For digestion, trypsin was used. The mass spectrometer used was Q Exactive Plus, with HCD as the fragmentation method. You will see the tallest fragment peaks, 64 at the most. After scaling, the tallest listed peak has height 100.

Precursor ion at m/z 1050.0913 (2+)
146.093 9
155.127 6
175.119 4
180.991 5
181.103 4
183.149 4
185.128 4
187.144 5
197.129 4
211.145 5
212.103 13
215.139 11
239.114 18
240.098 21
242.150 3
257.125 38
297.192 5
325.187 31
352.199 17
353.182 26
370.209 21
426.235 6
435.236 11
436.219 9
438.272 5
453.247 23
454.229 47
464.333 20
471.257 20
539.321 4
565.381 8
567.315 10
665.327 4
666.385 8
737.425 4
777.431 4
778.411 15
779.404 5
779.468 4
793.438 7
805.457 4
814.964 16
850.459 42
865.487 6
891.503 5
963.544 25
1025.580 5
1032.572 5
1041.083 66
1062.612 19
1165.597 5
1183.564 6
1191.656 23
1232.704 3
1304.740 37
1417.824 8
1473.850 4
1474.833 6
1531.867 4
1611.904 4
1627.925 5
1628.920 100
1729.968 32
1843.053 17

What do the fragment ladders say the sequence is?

Precursor: m/z 1050.0913; charge: 2+; neutral mass: 2098.168 Da.

The y ions, taken from the C-terminus, build up from water plus a proton (19.018):
y1 155.127: +136.109 = K(+8.01)
y? 464.333: +309.206 = a stretch of undetermined residues
y? 565.381: +101.048 = T
y? 793.438: +228.057 = C(+125.05)
y? 850.459: +57.021 = G
y? 963.544: +113.085 = L/I
y? 1062.612: +99.068 = V
y? 1191.656: +129.044 = E
y? 1304.740: +113.084 = L/I
y? 1417.824: +113.084 = L/I
y? 1531.867: +114.043 = N
y? 1628.920: +97.053 = P
y? 1729.968: +101.048 = T
y? 1843.053: +113.085 = L/I
From the last y ion to the whole peptide (MH+): 256.12 = tentatively Q + Q

Reading from the N-terminal end, the b series starts at a proton (1.007):
b2 257.125: +256.118 = tentatively Q + Q
b3 370.209: +113.084 = L/I
b4 471.257: +101.048 = T

Putting the steps together: [256.118 Da]LTPNLLEVLGC[Nethylmaleimide]T[309.206 Da]K[Label:13C(6)15N(2)]. This is not a full sequence. Read L as L or I.

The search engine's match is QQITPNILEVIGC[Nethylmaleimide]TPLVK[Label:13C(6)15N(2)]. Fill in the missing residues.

256.118 Da is QQ, whose residues add up to 256.117.
309.206 Da is PLV, whose residues add up to 309.205.
Total: 2098.159 Da calculated, 2098.168 Da from the precursor.

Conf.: almost certain
Peak labels:
- y(1), 155.127
- internal PL-CO, 183.149
- internal IT-CO, 187.144
- internal IT-H2O, 197.129
- internal PL, 211.145
- internal PN, 212.103
- internal IT, 215.139
- b(2)-H2O, 239.114
- b(2)-NH3, 240.098
- internal QI, 242.150
- b(2), 257.125
- internal PNI, 325.187
- b(3)-H2O, 352.199
- b(3)-NH3, 353.182
- b(3), 370.209
- internal ITPN, 426.235
- internal PNIL, 438.272
- b(4)-H2O, 453.247
- b(4)-NH3, 454.229
- y(4), 464.333
- b(4), 471.257
- y(5), 565.381
- internal PNILE, 567.315
- b(6)-NH3, 665.327
- internal PNILEV, 666.385
- b(7)-H2O, 777.431
- b(7)-NH3, 778.411
- y(6), 793.438
- y(14) 2+, 814.964
- y(7), 850.459
- y(15) 2+, 865.487
- b(8)-NH3, 891.503
- y(8), 963.544
- p-H2O 2+, 1041.083
- y(9), 1062.612
- y(10), 1191.656
- y(11), 1304.740
- y(12), 1417.824
- y(13), 1531.867
- y(14)-NH3, 1611.904
- y(14), 1628.920
- y(15), 1729.968
- y(16), 1843.053